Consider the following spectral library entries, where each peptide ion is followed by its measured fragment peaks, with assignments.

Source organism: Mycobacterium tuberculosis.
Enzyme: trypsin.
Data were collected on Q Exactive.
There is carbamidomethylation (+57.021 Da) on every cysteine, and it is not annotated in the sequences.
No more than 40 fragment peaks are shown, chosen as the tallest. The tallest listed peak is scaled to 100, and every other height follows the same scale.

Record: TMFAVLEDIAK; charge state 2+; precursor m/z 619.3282
101.07	11	?
120.08	43	Imm-F
147.11	9	y1
157.10	100	?
170.05	8	?
191.12	10	int(FA-CO)
205.10	91	a2
213.22	15	?
213.24	57	?
218.15	16	y2
219.11	14	int(FA)
229.79	7	?
233.09	40	b2
271.82	8	?
318.18	12	int(FAV)
331.24	8	y3
358.17	15	?
370.56	8	?
390.95	7	?
446.26	15	y4
447.76	8	?
514.30	8	?
528.27	9	?
575.32	8	?
688.39	22	y6
787.45	24	y7
788.47	8	?
858.49	20	y8
1005.58	22	y9
1069.55	7	?
1110.53	7	?
Match probability: 0.99

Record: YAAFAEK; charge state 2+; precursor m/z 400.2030
147.11	46	y1
147.78	25	?
175.12	43	?
202.11	33	?
207.11	83	a2
214.94	47	?
214.97	100	?
219.11	35	?
235.11	43	b2
244.35	25	?
258.15	39	y2-H2O
290.15	48	?
347.20	41	y3
367.92	28	?
419.00	31	?
494.26	34	y4
516.74	25	?
565.30	51	y5
636.34	57	y6
Match probability: 0.99